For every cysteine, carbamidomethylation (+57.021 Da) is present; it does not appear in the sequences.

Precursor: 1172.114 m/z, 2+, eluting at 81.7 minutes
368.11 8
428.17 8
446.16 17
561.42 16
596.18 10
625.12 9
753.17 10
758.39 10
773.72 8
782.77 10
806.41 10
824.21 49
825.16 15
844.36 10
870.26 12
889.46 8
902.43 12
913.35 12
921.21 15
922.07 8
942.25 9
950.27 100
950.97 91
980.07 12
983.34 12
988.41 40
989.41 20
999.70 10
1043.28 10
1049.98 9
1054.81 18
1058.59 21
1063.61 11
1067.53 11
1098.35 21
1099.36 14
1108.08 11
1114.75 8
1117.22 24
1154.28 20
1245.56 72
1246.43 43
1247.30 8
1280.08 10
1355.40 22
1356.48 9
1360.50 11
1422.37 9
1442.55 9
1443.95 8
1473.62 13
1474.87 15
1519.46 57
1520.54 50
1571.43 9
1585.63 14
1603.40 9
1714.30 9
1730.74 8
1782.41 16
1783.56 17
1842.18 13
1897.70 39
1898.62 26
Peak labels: 1245.56 [y12] | 1246.43 [y12 M+1] | 988.41 [y10] | 1897.70 [b19] | 1898.62 [b19 M+1] | 1117.22 [y11] | 1355.40 [b13] | 1058.59 [y20++] | 1098.35 [b11] | 989.41 [y10 M+1] | 446.16 [y4] | 1099.36 [b11 M+1] | 1585.63 [y15-NH3] | 1473.62 [y14] | 870.26 [b9] | 983.34 [b10] | 1360.50 [y13] | 1063.61 [b21++] | 1108.08 [y21++] | 844.36 [y8] | 596.18 [b7-NH3] | 1442.55 [b14] | 1356.48 [b13 M+1] | 1730.74 [y16] | 428.17 [y4-H2O] | 368.11 [b5-H2O]
Best candidate: GAVSAVQQELDKESGALVDEVAK
Match confidence: 99%
Theoretical neutral mass: 2342.1965 Da; Matched intensity: 41%; Cleavages seen: 12 of 22; From protein: Methionine aminopeptidase 2 (Metap2, O08663); Order taken from the database: G1-A2, S4-Q7, Q8-E9, A16-D19, E20-V21, A22-K23

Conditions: Source organism: Mus musculus. Recorded for this sample: strain: TtT/GF; material: cultured cells; silac mix: vehicle (light) and SB431542 TGFβ receptor I inhibitor (heavy); fraction: fraction 2. Peptides were generated by digestion with trypsin. Analysis was carried out on LTQ Orbitrap. Low-resolution MS/MS; allow 0.5 m/z on fragment masses.